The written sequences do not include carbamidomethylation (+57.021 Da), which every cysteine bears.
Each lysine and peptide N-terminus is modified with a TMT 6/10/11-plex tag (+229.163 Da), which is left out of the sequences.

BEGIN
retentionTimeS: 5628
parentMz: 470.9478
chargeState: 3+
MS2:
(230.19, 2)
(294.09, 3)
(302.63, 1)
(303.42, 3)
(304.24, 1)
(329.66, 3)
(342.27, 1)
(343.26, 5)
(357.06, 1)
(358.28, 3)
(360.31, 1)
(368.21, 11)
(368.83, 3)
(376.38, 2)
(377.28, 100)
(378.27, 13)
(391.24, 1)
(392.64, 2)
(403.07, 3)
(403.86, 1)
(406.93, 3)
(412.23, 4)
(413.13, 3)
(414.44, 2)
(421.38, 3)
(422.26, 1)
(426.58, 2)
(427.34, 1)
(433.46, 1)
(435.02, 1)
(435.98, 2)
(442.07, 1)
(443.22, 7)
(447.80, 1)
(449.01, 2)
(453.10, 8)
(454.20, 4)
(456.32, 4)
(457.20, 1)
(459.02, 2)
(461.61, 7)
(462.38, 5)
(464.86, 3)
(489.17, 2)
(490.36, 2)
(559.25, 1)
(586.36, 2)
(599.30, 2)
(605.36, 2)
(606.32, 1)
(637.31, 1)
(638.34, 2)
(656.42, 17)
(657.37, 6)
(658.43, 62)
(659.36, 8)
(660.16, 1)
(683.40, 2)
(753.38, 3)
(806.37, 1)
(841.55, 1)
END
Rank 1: FIPAPPSSPLR [0.99]
PTMs: only the fixed ones
Elemental formula: C64[13C]4H108N15[15N]O16
Theoretical neutral mass: 1409.8234 Da
Mass error: -1.3 ppm
Cleavages seen: 2 of 10
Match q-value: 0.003
Source protein: CCR4-NOT transcription complex subunit 10 (CNOT10, Q9H9A5)
Order not shown by the fragments: F1-A4, P6-R11
Explained peaks:
656.42	y6
753.38	y7
658.43	b4
453.10	y9-NH3++
368.21	y3-NH3 or y7-H2O++
377.28	b1 or y7++
657.37	y6 isotope
659.36	b4 isotope

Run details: Sample species: Homo sapiens. Experimental condition: fraction: 18. The sample was digested using trypsin. The measurements used Orbitrap Fusion Lumos as the mass spectrometer and CID for fragmentation. Fragment masses are of low resolution, good to about 0.5 m/z.